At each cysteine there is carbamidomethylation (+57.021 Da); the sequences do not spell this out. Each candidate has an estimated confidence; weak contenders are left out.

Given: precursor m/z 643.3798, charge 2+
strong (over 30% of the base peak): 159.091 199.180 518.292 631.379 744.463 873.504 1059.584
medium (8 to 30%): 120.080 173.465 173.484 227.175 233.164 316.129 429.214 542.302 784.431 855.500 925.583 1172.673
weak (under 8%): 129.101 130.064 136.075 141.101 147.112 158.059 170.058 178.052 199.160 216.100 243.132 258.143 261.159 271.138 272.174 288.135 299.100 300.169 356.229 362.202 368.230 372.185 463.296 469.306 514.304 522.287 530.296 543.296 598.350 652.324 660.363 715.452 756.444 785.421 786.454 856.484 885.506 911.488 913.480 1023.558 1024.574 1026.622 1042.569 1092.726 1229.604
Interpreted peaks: {"y1 +K": 147.112, "y3 +K(gg)E": 518.292, "y4 +I": 631.379, "y5 +L": 744.463, "y6 +E": 873.504, "y7 +W": 1059.584, "y7++": 530.296, "y8 +I": 1172.673, "b2 +II": 227.175, "b4 +WE": 542.302, "y1-H2O": 129.101, "y2-H2O": 258.143, "y6-H2O": 855.500, "y6-NH3": 856.484, "y7-NH3": 1042.569, "a2": 199.180, "a4": 514.304, "internal EL": 243.132, "internal IW-CO": 272.174, "internal WE-CO": 288.135, "internal IW": 300.169, "internal WE": 316.129, "internal IK(gg)": 356.229, "internal K(gg)E": 372.185, "internal IWE": 429.214, "Imm-W": 159.091}
Match: IIWELIK(gg)EK
Conf.: 0.90
Other possibilities: IIWELIKEK(gg) (confidence 0.10)
Mods: a diglycine remnant of ubiquitin on K7
Chemical formula: C61H100N14O16
Calculated monoisotopic mass: 1284.7442 Da
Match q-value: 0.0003
Protein: Isocitrate dehydrogenase [NADP] cytoplasmic (Idh1, O88844)
Taxon: Mus musculus
Observed mass: 1284.745 Da

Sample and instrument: Taxonomy: Mus musculus. Experimental condition: material: liver tissue; health: hepatocellular carcinoma. Protease used: trypsin. The measurements used Orbitrap Fusion as the mass spectrometer and HCD for fragmentation.